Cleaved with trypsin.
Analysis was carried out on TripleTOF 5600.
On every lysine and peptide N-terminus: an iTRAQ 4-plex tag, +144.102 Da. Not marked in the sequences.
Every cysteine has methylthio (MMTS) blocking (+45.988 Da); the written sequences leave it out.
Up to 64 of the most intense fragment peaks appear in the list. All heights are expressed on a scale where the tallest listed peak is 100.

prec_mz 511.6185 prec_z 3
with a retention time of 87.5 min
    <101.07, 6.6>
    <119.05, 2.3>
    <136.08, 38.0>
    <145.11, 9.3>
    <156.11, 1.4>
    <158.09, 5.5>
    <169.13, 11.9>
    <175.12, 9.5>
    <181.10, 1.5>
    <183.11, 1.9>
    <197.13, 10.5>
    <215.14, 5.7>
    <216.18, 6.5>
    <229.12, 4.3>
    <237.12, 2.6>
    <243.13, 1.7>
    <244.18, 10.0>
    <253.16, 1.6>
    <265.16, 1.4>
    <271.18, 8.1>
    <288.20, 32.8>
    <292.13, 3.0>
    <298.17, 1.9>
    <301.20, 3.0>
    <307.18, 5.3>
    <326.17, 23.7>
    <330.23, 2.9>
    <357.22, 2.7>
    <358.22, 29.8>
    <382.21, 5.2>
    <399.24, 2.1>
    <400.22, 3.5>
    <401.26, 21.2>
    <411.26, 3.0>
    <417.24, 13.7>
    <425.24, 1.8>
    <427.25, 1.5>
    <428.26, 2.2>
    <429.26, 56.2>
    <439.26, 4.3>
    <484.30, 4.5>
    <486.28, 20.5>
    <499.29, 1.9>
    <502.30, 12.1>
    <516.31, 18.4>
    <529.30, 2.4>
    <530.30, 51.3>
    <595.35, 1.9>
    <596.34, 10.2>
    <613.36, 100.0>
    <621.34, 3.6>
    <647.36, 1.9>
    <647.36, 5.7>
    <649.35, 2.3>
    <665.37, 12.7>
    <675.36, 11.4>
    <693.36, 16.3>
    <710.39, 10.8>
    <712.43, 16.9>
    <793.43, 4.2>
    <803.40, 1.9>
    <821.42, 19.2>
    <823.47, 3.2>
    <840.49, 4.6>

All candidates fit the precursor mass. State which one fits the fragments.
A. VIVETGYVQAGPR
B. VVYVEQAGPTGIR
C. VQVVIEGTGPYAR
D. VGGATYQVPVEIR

VGGATYQVPVEIR, labeled D. How many b and y ions does each candidate match? 2 for A, 4 for B, 2 for C and 15 for D.

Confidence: almost certain, 99%
Assignments: 613.36 y5, 429.26 b4, 530.30 b5, 136.08 Y immonium, 288.20 y2, 358.22 b3, 326.17 internal PVE, 401.26 a4, 821.42 b7, 516.31 y4, 712.43 y6, 693.36 b6, 417.24 y3, 665.37 a6, 502.30 a5, 169.13 internal VP-CO, 675.36 b6-H2O, 197.13 internal VP, 596.34 y5-NH3, 244.18 b1, 175.12 y1, 145.11 cleaved tag, 271.18 y2-NH3, 101.07 Q immonium, 216.18 a1, 215.14 internal EI-CO, 158.09 y1-NH3, 307.18 y5 2+, 840.49 y7, 439.26 internal PVEI, 229.12 internal VE, 793.43 a7, 400.22 y3-NH3, 823.47 y7-NH3, 411.26 b4-H2O, 301.20 b2, 330.23 a3, 399.24 y3-H2O, 298.17 y5-H2O 2+, 499.29 y4-NH3, 595.35 y5-H2O, 803.40 b7-H2O, 425.24 internal VPVE, 243.13 internal EI